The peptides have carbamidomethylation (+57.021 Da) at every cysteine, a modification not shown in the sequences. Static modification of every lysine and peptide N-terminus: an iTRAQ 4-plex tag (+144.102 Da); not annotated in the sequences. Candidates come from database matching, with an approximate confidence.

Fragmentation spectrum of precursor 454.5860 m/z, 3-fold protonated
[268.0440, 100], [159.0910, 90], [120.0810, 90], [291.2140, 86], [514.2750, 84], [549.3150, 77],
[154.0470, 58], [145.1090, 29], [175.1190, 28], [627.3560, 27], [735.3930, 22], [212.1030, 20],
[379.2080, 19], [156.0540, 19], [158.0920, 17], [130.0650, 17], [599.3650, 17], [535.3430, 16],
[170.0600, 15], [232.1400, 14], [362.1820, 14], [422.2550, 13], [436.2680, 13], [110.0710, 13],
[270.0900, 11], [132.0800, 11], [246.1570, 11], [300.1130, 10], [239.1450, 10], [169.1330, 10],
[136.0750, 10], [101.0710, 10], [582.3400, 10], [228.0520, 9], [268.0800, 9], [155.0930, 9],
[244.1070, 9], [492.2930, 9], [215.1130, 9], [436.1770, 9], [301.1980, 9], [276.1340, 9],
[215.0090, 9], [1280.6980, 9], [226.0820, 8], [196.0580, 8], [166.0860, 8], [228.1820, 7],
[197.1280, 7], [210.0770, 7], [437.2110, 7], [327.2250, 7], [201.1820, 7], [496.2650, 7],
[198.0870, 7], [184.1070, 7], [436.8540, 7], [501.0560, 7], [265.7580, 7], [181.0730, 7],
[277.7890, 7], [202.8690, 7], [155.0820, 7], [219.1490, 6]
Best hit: TGPNLWGLFGR (confident)
Mods: only the fixed ones
Calculated mass: 1360.7374 Da
Precursor error: -0.9 ppm
Explained intensity: 49%
Bonds covered: 8 of 10
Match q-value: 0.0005
Protein: Cytochrome c, testis-specific (Cyct, P00015)
Residues: 29-39
Species: Mus musculus
Neutral mass: 1360.736 Da
Order taken from the database: G2-N4
Marked peaks:
imm F: 120.0810
intact tag: 145.1090
internal-GP: 155.0820
y(1)-NH3: 158.0920
imm W: 159.0910
y(1): 175.1190
internal-PN-CO: 184.1070
internal-PN: 212.1030
y(2)-NH3: 215.1130
y(2): 232.1400
internal-WG: 244.1070
b(1): 246.1570
y(3)-NH3: 362.1820
y(3): 379.2080
y(4): 492.2930
b(4)-H2O: 496.2650
b(4): 514.2750
y(5): 549.3150
a(5): 599.3650
b(5): 627.3560
y(6): 735.3930

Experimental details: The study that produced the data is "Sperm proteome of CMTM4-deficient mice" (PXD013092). The origin of the sample is Mus musculus. Sample details: material: sperm; itraq mix: Cmtm4 knockout and wild type. Protease used: trypsin. Instrument used: Q Exactive.